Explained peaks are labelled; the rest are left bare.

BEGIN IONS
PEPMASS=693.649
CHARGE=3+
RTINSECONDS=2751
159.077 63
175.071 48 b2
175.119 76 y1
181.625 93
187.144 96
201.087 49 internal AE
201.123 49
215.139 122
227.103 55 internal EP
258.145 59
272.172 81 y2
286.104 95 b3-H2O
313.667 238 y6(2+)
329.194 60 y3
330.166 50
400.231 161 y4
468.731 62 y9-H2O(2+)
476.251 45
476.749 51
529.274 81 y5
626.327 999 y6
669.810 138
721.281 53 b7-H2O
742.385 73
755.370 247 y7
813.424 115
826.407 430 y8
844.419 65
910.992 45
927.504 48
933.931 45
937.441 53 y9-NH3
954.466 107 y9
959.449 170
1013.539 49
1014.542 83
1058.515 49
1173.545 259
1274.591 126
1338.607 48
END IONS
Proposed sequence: SSETNGYLDGTQAEPEAGPR
Probability correct: 0.99
Competing matches: none
Share of listed intensity explained: 60%; Organism: Cricetulus griseus; Residues whose order the peaks leave open: E3-T11
Further peaks fit a co-eluting peptide: SAVADKHELLSLASSNHLGK [z=3] - b2 159.077, b3 258.145, y7 742.385, y8 813.424, y10 1013.539

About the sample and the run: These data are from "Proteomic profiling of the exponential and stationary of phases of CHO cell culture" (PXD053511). Sample: Cricetulus griseus. Proteins were digested with trypsin. Data were collected with HCD fragmentation on Orbitrap Eclipse.